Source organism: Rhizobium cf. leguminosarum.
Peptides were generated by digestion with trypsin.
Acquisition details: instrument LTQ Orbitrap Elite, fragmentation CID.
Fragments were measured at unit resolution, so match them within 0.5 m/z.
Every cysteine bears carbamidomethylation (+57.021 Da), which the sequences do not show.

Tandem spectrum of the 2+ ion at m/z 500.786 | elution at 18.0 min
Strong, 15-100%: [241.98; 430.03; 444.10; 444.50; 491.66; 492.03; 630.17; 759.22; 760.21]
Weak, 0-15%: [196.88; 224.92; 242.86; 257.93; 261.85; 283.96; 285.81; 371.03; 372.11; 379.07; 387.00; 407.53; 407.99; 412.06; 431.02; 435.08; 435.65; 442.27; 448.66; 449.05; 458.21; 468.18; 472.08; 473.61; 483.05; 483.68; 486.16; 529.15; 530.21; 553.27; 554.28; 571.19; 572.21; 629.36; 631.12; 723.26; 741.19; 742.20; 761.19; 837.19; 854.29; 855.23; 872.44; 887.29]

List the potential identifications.
IKETVPADK
Confidence: secure
Runners-up: nothing close

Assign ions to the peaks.
241.98 b2, 371.03 b3, 372.11 b3 iso1, 412.06 y4-H2O, 430.03 y4, 431.02 y4 iso1, 435.08 y8-H2O++, 444.10 y8++, 491.66 p-H2O++, 529.15 y5, 530.21 y5 iso1, 553.27 b5-H2O, 571.19 b5, 572.21 b5 iso1, 630.17 y6, 631.12 y6 iso1, 741.19 y7-H2O, 759.22 y7, 760.21 y7 iso1, 854.29 b8, 855.23 b8 iso1

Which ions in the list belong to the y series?
y4, y5, y6, y7 and y8.